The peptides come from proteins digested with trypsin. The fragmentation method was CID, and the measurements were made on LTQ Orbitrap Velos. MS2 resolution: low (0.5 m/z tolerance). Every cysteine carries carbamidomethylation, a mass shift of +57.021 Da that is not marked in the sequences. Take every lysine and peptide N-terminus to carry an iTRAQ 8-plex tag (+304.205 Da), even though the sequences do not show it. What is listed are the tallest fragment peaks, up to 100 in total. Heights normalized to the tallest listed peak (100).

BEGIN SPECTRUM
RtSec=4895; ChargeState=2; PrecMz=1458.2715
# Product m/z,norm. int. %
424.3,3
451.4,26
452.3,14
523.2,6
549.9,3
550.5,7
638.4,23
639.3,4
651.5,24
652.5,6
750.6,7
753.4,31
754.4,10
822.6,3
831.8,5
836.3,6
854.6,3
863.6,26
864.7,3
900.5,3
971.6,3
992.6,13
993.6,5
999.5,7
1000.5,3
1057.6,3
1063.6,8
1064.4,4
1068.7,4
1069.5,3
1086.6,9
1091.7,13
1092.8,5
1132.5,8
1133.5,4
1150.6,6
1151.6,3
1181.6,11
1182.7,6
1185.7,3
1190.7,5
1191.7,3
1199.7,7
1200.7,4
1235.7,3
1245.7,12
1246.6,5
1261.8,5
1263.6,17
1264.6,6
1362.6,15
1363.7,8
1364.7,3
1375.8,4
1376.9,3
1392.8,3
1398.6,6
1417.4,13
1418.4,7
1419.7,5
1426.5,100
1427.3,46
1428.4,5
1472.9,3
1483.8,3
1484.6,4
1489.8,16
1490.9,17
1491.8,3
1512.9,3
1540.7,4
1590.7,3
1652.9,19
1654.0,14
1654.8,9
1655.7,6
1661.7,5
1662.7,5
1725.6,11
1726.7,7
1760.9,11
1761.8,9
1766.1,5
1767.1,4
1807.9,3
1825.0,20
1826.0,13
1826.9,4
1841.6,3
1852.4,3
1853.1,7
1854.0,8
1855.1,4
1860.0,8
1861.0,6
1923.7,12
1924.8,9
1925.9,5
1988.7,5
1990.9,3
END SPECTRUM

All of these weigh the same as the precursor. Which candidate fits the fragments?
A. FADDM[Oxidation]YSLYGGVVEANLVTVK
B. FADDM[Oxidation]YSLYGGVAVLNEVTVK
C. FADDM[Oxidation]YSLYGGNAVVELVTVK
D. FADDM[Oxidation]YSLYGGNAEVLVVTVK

C. Matched b and y ions: 21 for A, 21 for B, 29 for C and 25 for D.

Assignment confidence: 0.99
Peaks accounted for: y1 451.4 | y2 550.5 | y3 651.5 | y4 750.6 | y5 863.6 | y6 992.6 | y7 1091.7 | y8 1190.7 | y9 1261.8 | y10 1375.8 | y12 1489.8 | y13 1652.9 | y14 1766.1 | y15 1853.1 | b2 523.2 | b3 638.4 | b4 753.4 | b5 900.5 | b6 1063.6 | b7 1150.6 | b8 1263.6 | b9 1426.5 | b10 1483.8 | b11 1540.7 | b13 1725.6 | b14 1825.0 | b15 1923.7 | y12-NH3 1472.9 | b7-H2O 1132.5 | b8-H2O 1245.7 | b14-NH3 1807.9 | a1 424.3 | a8 1235.7 | a9 1398.6 | b3 13C 639.3 | y3 13C 652.5 | b4 13C 754.4 | y5 13C 864.7 | y6 13C 993.6 | b6 13C 1064.4 | y7 13C 1092.8 | b7-H2O 13C 1133.5 | b7 13C 1151.6 | y8 13C 1191.7 | b8-H2O 13C 1246.6 | b8 13C 1264.6 | y10 13C 1376.9 | b9 13C 1427.3 | y12 13C 1490.9 | y13 13C 1654.0 | b13 13C 1726.7 | y14 13C 1767.1 | b14 13C 1826.0 | y15 13C 1854.0 | b15 13C 1924.8